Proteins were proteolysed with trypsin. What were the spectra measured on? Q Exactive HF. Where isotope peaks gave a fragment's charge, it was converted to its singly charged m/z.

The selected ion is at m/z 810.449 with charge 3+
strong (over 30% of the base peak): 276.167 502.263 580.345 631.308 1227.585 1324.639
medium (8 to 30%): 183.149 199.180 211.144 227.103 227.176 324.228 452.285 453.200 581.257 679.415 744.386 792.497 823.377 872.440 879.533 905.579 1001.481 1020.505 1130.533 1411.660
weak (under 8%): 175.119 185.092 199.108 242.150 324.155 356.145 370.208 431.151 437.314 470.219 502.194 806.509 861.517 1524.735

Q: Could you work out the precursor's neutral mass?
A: First m/z − 1.00728, then × 3: 2428.325 Da.

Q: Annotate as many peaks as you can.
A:
175.119: y1 +R
276.167: y2 +T
502.263: y4 +PE
631.308: y5 +E
744.386: y6 +L
872.440: y7 +Q
1001.481: y8 +E
1130.533: y9 +E
1227.585: y10 +P
1324.639: y11 +P
1411.660: y12 +S
1524.735: y13 +L
227.176: b2 +IL
324.228: b3 +P
437.314: b4 +I
806.509: b7 +LQQ
905.579: b8 +V
199.180: a2
183.149: internal-LP-CO
185.092: internal-SP
199.108: internal-PE-CO
211.144: internal-LP
227.103: internal-PE
242.150: internal-LQ
324.155: internal-PPE
356.145: internal-PEE
370.208: internal-LQQ
452.285: internal-PILQ
453.200: internal-PPEE
580.345: internal-PILQQ
581.257: internal-PPEEQ
679.415: internal-PILQQV

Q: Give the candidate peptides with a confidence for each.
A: ILPILQQVLSPPEEQLEPETR, probability 0.99

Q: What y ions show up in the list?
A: y1, y2, y4, y5, y6, y7, y8, y9, y10, y11, y12 and y13.

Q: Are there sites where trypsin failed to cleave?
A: There are none.